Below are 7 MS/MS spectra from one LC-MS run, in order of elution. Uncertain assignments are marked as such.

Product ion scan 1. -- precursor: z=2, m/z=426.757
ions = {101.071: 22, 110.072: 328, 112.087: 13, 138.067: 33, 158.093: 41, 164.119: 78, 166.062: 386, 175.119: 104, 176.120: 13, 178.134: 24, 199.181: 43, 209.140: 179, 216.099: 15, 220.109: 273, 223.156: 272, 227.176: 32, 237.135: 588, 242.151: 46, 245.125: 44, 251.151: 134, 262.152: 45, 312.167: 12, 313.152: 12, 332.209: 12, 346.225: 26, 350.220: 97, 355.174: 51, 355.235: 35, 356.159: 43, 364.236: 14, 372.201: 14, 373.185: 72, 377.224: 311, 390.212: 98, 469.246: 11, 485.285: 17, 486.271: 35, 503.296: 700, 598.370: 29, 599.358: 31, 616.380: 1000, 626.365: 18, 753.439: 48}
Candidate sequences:
  VHIIQSR (high)
Mods: none | Calculated monoisotopic mass: 851.4977 Da
Ions assigned: y(1)+ (175.119) | y(2)+ (262.152) | y(3)+ (390.212) | y(4)+ (503.296) | y(5)+ (616.380) | y(6)+ (753.439) | y(6)++ (377.224) | b(2)+ (237.135) | b(3)+ (350.220) | y(1)-NH3+ (158.093) | y(2)-NH3+ (245.125) | y(3)-H2O+ (372.201) | y(3)-NH3+ (373.185) | y(4)-H2O+ (485.285) | y(4)-NH3+ (486.271) | y(5)-H2O+ (598.370) | y(5)-NH3+ (599.358) | b(3)-H2O+ (332.209) | a(2)+ (209.140) | internal II-CO (199.181) | internal QS (216.099) | internal HI-CO (223.156) | internal II (227.176) | internal IQ (242.151) | internal HI (251.151) | internal IIQ (355.235) | internal HII (364.236) | immonium Q (101.071) | immonium H (110.072) | immonium R-NH3 (112.087)

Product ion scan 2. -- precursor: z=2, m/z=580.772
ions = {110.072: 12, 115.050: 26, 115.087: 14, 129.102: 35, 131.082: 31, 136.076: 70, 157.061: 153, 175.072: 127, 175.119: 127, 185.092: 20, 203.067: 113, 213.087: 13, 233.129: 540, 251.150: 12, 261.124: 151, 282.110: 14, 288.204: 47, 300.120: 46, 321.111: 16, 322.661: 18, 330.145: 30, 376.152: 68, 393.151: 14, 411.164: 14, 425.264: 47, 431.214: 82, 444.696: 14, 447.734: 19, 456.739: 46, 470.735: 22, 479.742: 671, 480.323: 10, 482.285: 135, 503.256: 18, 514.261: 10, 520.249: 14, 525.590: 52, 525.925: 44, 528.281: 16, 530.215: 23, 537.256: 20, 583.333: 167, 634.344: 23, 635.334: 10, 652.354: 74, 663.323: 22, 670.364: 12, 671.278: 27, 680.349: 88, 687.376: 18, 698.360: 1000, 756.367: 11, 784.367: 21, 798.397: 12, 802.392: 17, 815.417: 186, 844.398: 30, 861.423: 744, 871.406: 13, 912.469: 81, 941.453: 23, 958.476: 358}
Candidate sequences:
  SDPYS(fo)TGHLR (fairly high)
Mods: formylation on S5 | Calculated monoisotopic mass: 1159.5258 Da | From protein: Bromodomain-containing protein 4 (BRD4, O60885)
Ions assigned: y(1)+ (175.119) | y(2)+ (288.204) | y(3)+ (425.264) | y(4)+ (482.285) | y(5)+ (583.333) | y(6)+ (698.360) | y(7)+ (861.423) | y(7)++ (431.214) | y(8)+ (958.476) | y(8)++ (479.742) | y(9)++ (537.256) | b(2)+ (203.067) | b(3)+ (300.120) | y(6)-H2O+ (680.349) | y(7)-NH3+ (844.398) | y(8)-NH3+ (941.453) | y(8)-H2O++ (470.735) | b(3)-H2O+ (282.110) | a(2)+ (175.072) | internal DP-CO (185.092) | internal DP (213.087) | internal PY-CO (233.129) | internal HL (251.150) | internal PY (261.124) | internal DPY (376.152) | internal S(fo)TGH (411.164) | internal PYS(fo)TGH (671.278) | immonium H (110.072) | immonium Y (136.076)

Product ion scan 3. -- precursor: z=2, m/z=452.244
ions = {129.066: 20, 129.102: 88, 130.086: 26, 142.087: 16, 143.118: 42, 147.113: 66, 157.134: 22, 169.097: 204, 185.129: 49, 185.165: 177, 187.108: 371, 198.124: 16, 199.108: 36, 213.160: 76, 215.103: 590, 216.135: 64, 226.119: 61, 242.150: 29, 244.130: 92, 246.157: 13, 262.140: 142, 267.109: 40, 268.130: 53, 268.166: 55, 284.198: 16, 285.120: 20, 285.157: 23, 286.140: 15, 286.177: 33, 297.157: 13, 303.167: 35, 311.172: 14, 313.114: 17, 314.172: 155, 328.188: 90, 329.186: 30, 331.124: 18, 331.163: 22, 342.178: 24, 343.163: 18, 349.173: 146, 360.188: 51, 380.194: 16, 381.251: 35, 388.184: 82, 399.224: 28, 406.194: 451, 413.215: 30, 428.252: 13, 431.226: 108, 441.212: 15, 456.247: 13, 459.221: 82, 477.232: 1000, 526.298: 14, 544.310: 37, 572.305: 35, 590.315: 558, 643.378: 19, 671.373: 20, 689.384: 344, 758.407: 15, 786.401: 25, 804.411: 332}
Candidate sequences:
  VDVIAGSS(fo)K (fairly high)
Mods: formylation on S8 | Calculated monoisotopic mass: 902.4709 Da | From protein: Bromodomain-containing protein 4 (BRD4, O60885)
Ions assigned: y(1)+ (147.113) | y(2)+ (262.140) | y(3)+ (349.173) | y(4)+ (406.194) | y(5)+ (477.232) | y(6)+ (590.315) | y(7)+ (689.384) | y(8)+ (804.411) | b(2)+ (215.103) | b(3)+ (314.172) | y(1)-H2O+ (129.102) | y(1)-NH3+ (130.086) | y(2)-H2O+ (244.130) | y(3)-H2O+ (331.163) | y(4)-H2O+ (388.184) | y(5)-H2O+ (459.221) | y(6)-H2O+ (572.305) | y(7)-H2O+ (671.373) | y(8)-H2O+ (786.401) | a(2)+ (187.108) | a(3)+ (286.177) | internal AG (129.066) | internal IA-CO (157.134) | internal IA (185.129) | internal VI-CO (185.165) | internal VI (213.160) | internal IAG (242.150) | internal VIA (284.198) | internal DVI (328.188) | internal AGSS(fo) (331.124) | internal DVIA (399.224)

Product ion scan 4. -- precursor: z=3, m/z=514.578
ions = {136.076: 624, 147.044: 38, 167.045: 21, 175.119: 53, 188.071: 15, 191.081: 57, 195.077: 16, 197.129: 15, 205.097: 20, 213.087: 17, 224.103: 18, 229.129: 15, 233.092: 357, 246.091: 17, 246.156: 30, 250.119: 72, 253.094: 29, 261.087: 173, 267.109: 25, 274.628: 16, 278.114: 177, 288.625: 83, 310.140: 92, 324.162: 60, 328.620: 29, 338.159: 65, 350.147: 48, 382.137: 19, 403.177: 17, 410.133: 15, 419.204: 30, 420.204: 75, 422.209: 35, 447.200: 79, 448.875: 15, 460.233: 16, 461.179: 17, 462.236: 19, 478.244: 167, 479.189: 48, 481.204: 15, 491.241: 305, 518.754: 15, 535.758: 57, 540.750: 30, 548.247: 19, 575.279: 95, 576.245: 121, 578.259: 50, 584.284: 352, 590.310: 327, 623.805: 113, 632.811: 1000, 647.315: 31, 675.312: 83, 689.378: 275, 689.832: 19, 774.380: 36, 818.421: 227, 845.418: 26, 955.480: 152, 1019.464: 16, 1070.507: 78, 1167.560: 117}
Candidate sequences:
  YNPPDHDVVAM(cam)AR (low)
  YNPPDHD(cam)VVAMAR (very low)
The fragments leave the site open.
Ions assigned, taking the likeliest candidate: y(1)+ (175.119) | y(2)+ (246.156) | y(7)+ (818.421) | y(8)+ (955.480) | y(8)++ (478.244) | y(9)+ (1070.507) | y(9)++ (535.758) | y(10)+ (1167.560) | y(10)++ (584.284) | y(11)++ (632.811) | y(11)+++ (422.209) | y(12)++ (689.832) | b(2)+ (278.114) | y(2)-NH3+ (229.129) | y(10)-H2O++ (575.279) | y(11)-H2O++ (623.805) | b(2)-NH3+ (261.087) | b(9)-H2O+ (1019.464) | a(2)+ (250.119) | internal PD (213.087) | internal DH (253.094) | internal PPD (310.140) | internal PDH (350.147) | internal PPDH (447.200) | immonium Y (136.076)

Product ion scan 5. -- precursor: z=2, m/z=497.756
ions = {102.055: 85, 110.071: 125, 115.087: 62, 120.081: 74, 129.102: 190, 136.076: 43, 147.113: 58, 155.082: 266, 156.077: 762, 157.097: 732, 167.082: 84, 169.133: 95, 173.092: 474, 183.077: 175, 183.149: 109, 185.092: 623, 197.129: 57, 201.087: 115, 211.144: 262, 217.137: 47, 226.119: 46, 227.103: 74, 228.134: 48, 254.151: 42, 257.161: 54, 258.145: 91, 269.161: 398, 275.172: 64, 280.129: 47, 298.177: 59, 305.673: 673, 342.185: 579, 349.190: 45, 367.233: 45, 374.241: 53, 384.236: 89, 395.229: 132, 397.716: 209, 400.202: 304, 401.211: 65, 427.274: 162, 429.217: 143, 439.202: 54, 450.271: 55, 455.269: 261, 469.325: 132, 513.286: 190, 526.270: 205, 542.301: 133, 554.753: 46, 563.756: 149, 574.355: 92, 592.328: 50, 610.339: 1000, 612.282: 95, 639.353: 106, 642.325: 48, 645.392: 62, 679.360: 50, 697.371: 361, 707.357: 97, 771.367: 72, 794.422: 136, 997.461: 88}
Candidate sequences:
  EAPSPLMIH (high)
Mods: none | Calculated monoisotopic mass: 993.4954 Da | From protein: Bromodomain-containing protein 4 (BRD4, O60885)
Ions assigned: y(1)+ (156.077) | y(2)+ (269.161) | y(3)+ (400.202) | y(4)+ (513.286) | y(5)+ (610.339) | y(5)++ (305.673) | y(6)+ (697.371) | y(6)++ (349.190) | y(7)+ (794.422) | y(7)++ (397.716) | b(2)+ (201.087) | y(6)-H2O+ (679.360) | b(2)-H2O+ (183.077) | b(3)-H2O+ (280.129) | a(1)+ (102.055) | a(2)+ (173.092) | internal PS-CO (157.097) | internal PS-H2O (167.082) | internal PL-CO (183.149) | internal PS (185.092) | internal PL (211.144) | internal SPL (298.177) | internal PLM (342.185) | internal PSPL (395.229) | internal SPLM (429.217) | internal PLMI (455.269) | internal PSPLM (526.270) | internal PSPLMI (639.353) | immonium H (110.071)

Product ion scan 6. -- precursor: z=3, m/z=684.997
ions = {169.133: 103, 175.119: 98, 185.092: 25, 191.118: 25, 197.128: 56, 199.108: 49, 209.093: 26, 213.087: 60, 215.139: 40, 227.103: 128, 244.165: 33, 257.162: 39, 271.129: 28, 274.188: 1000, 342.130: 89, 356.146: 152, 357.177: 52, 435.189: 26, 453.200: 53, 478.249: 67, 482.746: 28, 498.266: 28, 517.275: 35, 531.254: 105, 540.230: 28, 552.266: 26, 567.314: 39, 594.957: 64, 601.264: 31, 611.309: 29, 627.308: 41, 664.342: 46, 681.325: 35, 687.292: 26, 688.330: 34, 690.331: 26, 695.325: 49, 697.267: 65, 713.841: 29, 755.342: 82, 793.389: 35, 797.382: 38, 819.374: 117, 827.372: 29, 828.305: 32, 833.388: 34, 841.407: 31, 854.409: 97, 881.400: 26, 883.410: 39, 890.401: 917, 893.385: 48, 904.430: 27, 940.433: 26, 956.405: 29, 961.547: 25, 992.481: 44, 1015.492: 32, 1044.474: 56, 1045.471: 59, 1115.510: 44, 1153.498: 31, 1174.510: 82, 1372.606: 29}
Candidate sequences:
  (fo)-LEAREYRDAQEFGADVR (fairly high)
Mods: formylation on the N-terminus | Calculated monoisotopic mass: 2051.9661 Da | From protein: Bromodomain-containing protein 4 (BRD4, O60885)
Ions assigned: y(1)+ (175.119) | y(2)+ (274.188) | y(5)+ (517.275) | y(6)+ (664.342) | y(7)+ (793.389) | y(9)+ (992.481) | y(12)++ (713.841) | y(15)+++ (594.957) | b(2)+ (271.129) | b(4)+ (498.266) | b(5)+ (627.308) | b(8)++ (531.254) | b(11)++ (695.325) | b(15)++ (890.401) | y(2)-NH3+ (257.162) | y(15)-NH3++ (883.410) | b(8)-NH3+ (1044.474) | b(9)-NH3+ (1115.510) | b(11)-NH3+ (1372.606) | b(15)-H2O++ (881.400) | b(8)-NH3+ isotope (1045.471)

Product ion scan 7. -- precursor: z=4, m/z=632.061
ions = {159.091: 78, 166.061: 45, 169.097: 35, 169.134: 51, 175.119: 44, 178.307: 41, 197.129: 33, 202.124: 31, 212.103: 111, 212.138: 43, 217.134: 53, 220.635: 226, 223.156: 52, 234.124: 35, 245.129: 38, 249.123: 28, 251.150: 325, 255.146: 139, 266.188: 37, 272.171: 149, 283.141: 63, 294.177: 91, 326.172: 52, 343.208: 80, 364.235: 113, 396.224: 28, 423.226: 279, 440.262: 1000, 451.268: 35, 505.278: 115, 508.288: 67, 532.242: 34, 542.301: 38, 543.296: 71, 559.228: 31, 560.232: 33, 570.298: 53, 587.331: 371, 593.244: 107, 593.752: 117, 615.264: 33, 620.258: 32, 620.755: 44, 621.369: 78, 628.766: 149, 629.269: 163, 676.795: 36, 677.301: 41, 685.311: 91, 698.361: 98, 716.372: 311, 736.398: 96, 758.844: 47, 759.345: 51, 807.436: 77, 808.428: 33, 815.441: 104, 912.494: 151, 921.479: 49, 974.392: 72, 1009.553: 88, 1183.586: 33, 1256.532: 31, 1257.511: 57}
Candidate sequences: not identified

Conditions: Material from Homo sapiens was analysed. Myc-BRD4 immunoprecipitated from transfected HEK293T, SDS-PAGE band excised, in-gel trypsin digestion; nanoLC C18 (50 cm) 180 min gradient on Orbitrap Fusion Lumos, DDA with alternating HCD/ETD. Recorded for this sample: strain: HEK293T; material: Myc-BRD4 immunoprecipitate gel band; genotype: overexpression of Myc-BRD4. The digestion used trypsin. Precursors were fragmented using HCD; instrument: Orbitrap Fusion Lumos.